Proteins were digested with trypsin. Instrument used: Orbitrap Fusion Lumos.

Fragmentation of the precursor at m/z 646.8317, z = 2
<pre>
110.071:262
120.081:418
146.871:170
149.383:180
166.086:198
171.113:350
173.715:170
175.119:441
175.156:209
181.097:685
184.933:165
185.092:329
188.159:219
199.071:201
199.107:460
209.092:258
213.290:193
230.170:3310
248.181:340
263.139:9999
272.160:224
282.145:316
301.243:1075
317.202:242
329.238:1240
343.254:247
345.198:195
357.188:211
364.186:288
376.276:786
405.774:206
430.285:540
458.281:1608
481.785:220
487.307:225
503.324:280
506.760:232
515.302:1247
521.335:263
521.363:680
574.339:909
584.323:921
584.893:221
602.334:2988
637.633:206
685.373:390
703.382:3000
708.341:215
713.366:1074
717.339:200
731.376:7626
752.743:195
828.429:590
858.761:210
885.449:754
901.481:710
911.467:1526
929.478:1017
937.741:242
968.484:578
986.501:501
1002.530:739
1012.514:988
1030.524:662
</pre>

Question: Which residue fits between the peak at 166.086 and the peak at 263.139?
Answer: The gap comes to 97.053. The residue that fits is proline (P), residue mass 97.053.

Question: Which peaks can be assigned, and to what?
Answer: 166.086 is y1, 263.139 is y2, 364.186 is y3, 329.238 is b1, 458.281 is b2, 515.302 is b3, 602.334 is b4, 731.376 is b5, 828.429 is b6, 929.478 is b7, 1030.524 is b8, 584.323 is b4-H2O, 713.366 is b5-H2O, 911.467 is b7-H2O, 1012.514 is b8-H2O, 301.243 is a1, 430.285 is a2, 487.307 is a3, 574.339 is a4, 703.382 is a5, 901.481 is a7, 1002.530 is a8, 171.113 is int(PT-CO), 181.097 is int(PT-H2O), 199.107 is int(PT), 120.081 is imm. F, 230.170 is intact tag

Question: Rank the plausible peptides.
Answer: (+229.16)-VEGSEPTTPF
Confidence: 99%

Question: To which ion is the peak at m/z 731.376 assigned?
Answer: mz=731.376; ion=b5; description=the first 5 residues (VEGSE), charge 1+